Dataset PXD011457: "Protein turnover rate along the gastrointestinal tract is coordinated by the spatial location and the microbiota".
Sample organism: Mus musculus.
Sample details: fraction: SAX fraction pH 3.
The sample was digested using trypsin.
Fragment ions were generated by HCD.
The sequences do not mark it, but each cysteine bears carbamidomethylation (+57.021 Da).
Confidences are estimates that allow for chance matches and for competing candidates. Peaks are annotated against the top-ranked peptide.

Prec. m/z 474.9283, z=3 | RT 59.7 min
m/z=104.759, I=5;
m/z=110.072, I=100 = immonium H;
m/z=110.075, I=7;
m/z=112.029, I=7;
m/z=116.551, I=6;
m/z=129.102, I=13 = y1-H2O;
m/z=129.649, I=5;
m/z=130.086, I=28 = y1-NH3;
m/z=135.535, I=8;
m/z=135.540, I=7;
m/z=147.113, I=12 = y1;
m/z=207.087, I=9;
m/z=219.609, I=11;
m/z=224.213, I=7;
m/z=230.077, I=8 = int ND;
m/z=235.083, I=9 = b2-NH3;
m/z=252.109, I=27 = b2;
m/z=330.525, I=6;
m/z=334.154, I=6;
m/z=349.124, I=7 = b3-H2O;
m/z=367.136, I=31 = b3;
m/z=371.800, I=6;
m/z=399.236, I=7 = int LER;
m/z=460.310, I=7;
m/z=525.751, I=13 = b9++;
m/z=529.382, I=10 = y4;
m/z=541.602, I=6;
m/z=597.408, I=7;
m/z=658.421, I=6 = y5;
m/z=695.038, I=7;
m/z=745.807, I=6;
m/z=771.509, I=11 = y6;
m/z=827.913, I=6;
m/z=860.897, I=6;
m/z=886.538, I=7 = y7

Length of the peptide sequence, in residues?
Peptide length = 12 residues.

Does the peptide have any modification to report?
The answer is no.

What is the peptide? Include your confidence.
HNDVADLERLLK
Confidence in the match: very high

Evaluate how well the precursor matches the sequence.
Error in ppm: +0.3 (calculated m/z 474.9282).

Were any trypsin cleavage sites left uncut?
Yes; the enzyme missed 1, after R9.

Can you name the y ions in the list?
y1, y4, y5, y6 and y7.